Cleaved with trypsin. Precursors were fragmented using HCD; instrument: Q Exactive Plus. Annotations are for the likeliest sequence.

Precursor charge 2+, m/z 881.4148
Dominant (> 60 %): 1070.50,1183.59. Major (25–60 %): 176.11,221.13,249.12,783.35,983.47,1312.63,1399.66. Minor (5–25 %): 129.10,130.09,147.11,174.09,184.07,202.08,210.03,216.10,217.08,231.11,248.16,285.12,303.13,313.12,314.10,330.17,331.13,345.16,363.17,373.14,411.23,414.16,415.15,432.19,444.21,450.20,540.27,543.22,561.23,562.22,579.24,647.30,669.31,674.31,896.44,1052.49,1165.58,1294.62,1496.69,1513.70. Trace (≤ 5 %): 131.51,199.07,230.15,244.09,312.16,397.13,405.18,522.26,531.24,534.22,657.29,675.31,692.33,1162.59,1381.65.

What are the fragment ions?
1070.50 → y9
1183.59 → y10
983.47 → y8
221.13 → a2
783.35 → y6
249.12 → b2
1399.66 → y12
1312.63 → y11
411.23 → y3
202.08 → internal-NS
540.27 → y4
1513.70 → y13
896.44 → y7
331.13 → internal-NSE
248.16 → y2
231.11 → b2-H2O
345.16 → b3-H2O
561.23 → b5-H2O
432.19 → b4-H2O
669.31 → y5
129.10 → y1-H2O
147.11 → y1
363.17 → b3
313.12 → internal-NSE-H2O
216.10 → internal-TN
450.20 → b4
579.24 → b5
285.12 → internal-TNS-H2O
217.08 → internal-SE
1052.49 → y9-H2O
130.09 → y1-NH3
303.13 → internal-TNS
373.14 → internal-NEE
674.31 → b6-H2O
444.21 → internal-NSEL
1496.69 → y13-NH3
184.07 → internal-NS-H2O
1294.62 → y11-H2O
562.22 → b5-NH3
1165.58 → y10-H2O
330.17 → internal-SEL
174.09 → internal-NS-CO
675.31 → b6-NH3
692.33 → b6
199.07 → internal-SE-H2O
244.09 → internal-NE
1381.65 → y12-H2O
522.26 → y4-H2O
230.15 → y2-H2O
312.16 → internal-SEL-H2O

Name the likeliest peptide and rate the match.
1. FTNSELSSLNEEYTK - confident, 99%

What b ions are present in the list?
b2, b3, b4, b5 and b6.

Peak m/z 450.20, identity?
Assignment for m/z 450.20: b4, i.e. the first 4 residues (FTNS), charge 1+.

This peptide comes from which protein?
DNA mismatch repair protein Msh2 (Msh2, P43247), residues 551 to 565.

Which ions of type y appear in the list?
y1, y2, y3, y4, y5, y6, y7, y8, y9, y10, y11, y12 and y13.